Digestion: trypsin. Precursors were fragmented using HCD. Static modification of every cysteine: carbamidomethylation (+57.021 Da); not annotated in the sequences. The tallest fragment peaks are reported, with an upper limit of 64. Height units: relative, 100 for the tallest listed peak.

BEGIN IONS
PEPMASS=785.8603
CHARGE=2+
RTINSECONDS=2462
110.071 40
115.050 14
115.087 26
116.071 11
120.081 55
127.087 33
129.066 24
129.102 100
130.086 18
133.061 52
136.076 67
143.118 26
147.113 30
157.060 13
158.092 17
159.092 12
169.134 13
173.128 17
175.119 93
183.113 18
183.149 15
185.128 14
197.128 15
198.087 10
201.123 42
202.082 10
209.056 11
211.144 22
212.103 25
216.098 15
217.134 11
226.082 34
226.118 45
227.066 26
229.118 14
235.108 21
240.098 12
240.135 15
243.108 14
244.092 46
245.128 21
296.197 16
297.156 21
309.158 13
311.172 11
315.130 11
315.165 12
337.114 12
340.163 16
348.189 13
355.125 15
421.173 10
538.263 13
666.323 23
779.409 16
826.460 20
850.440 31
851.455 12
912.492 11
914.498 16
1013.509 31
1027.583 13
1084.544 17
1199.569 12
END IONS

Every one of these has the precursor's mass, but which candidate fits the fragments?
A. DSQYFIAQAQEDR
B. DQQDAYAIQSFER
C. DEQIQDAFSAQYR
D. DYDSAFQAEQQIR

DQQDAYAIQSFER, choice B.

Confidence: near certain, 99%
Explained peaks: 175.119 y1+, 136.076 immonium Y, 120.081 immonium F, 244.092 b2+, 226.082 b2-H2O+, 1013.509 y8+, 850.440 y7+, 227.066 b2-NH3+, 666.323 y5+, 1084.544 y9+, 158.092 y1-NH3+, 779.409 y6+, 355.125 b3-NH3+, 216.098 a2+, 348.189 int(YAI), 538.263 y4+, 1199.569 y10+, 315.130 int(QDA), 421.173 int(DAYA)